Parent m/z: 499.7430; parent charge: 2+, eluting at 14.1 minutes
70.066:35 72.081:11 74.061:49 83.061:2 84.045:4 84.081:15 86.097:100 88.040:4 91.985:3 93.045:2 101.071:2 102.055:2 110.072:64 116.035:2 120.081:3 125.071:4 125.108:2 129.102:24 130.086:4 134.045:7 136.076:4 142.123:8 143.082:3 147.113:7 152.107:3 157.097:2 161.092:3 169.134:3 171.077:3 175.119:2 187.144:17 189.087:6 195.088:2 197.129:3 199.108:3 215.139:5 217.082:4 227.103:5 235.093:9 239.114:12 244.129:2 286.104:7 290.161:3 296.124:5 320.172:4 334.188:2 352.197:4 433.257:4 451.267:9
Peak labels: [(70.066, "Imm-P"), (72.081, "Imm-V"), (74.061, "Imm-T"), (84.045, "Imm-E-18"), (86.097, "Imm-L/I"), (88.040, "Imm-D"), (102.055, "Imm-E"), (110.072, "Imm-H"), (116.035, "y1-18"), (134.045, "y1"), (161.092, "int ST-28"), (169.134, "int VP-28"), (171.077, "int ST-18"), (187.144, "int TI-28"), (189.087, "int ST"), (197.129, "int VP"), (199.108, "int PE-28"), (215.139, "int TI"), (217.082, "y2-18"), (227.103, "int PE"), (235.093, "y2"), (239.114, "b2"), (334.188, "b3-18"), (352.197, "b3"), (433.257, "b4-18"), (451.267, "b4")]
Match: HTIVPESTD
Confidence: 60%

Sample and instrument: The study examines how the fish pathogen Vibrio anguillarum adapts its proteome to conditions mimicking vibriosis: growth phase, oxidative stress, iron limitation and exposure to salmon serum (complement). Cell pellets and secretomes were profiled by label-free proteomics. Sample conditions: organism: Vibrio anguillarum. Digestion was done with trypsin. Instrument: Q Exactive; fragmentation: HCD.